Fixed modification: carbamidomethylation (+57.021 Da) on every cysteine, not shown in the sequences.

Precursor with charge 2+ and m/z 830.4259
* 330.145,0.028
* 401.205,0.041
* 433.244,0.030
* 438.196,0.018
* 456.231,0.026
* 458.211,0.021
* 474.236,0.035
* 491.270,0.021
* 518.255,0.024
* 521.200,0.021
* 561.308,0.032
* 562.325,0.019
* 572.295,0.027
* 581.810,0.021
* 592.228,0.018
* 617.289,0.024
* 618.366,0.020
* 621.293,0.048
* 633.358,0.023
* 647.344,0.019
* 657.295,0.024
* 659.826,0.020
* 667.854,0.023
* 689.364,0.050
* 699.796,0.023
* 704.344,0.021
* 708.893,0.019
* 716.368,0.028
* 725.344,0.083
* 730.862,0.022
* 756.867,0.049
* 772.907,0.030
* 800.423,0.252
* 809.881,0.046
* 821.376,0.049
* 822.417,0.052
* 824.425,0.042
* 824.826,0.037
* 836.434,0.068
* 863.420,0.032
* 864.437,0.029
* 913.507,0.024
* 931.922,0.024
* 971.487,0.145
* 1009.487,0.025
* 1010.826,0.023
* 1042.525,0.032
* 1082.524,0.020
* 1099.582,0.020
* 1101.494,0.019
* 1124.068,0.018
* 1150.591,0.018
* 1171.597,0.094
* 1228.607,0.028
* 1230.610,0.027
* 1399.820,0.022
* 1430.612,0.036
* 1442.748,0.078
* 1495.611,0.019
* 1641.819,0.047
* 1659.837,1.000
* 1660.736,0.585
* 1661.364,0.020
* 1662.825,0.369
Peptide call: AFK(hib)QQFVNYATEK (40%) or anything else (60%)
Observed mass: 1658.837 Da
Fragment annotation:
* 330.145,0.028 <none>
* 401.205,0.041 <none>
* 433.244,0.030 <b(3)>
* 438.196,0.018 <none>
* 456.231,0.026 <none>
* 458.211,0.021 <none>
* 474.236,0.035 <none>
* 491.270,0.021 <none>
* 518.255,0.024 <none>
* 521.200,0.021 <none>
* 561.308,0.032 <b(4)>
* 562.325,0.019 <none>
* 572.295,0.027 <none>
* 581.810,0.021 <none>
* 592.228,0.018 <none>
* 617.289,0.024 <none>
* 618.366,0.020 <none>
* 621.293,0.048 <none>
* 633.358,0.023 <none>
* 647.344,0.019 <none>
* 657.295,0.024 <none>
* 659.826,0.020 <none>
* 667.854,0.023 <none>
* 689.364,0.050 <b(5)>
* 699.796,0.023 <none>
* 704.344,0.021 <none>
* 708.893,0.019 <none>
* 716.368,0.028 <none>
* 725.344,0.083 <y(6)>
* 730.862,0.022 <none>
* 756.867,0.049 <none>
* 772.907,0.030 <none>
* 800.423,0.252 <none>
* 809.881,0.046 <none>
* 821.376,0.049 <none>
* 822.417,0.052 <none>
* 824.425,0.042 <y(7)>
* 824.826,0.037 <none>
* 836.434,0.068 <b(6)>
* 863.420,0.032 <none>
* 864.437,0.029 <none>
* 913.507,0.024 <none>
* 931.922,0.024 <none>
* 971.487,0.145 <y(8)>
* 1009.487,0.025 <none>
* 1010.826,0.023 <none>
* 1042.525,0.032 <none>
* 1082.524,0.020 <y(9)-NH3>
* 1099.582,0.020 <none>
* 1101.494,0.019 <none>
* 1124.068,0.018 <none>
* 1150.591,0.018 <none>
* 1171.597,0.094 <none>
* 1228.607,0.028 <none>
* 1230.610,0.027 <none>
* 1399.820,0.022 <none>
* 1430.612,0.036 <none>
* 1442.748,0.078 <none>
* 1495.611,0.019 <none>
* 1641.819,0.047 <none>
* 1659.837,1.000 <parent>
* 1660.736,0.585 <none>
* 1661.364,0.020 <none>
* 1662.825,0.369 <none>

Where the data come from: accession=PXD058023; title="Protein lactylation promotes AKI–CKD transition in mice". Sample: Mus musculus. Sample conditions: material: kidney. Digestion of the proteins employed trypsin. Data were collected on timsTOF Pro. Fragments with a clear isotope pattern were recalculated as singly charged ions.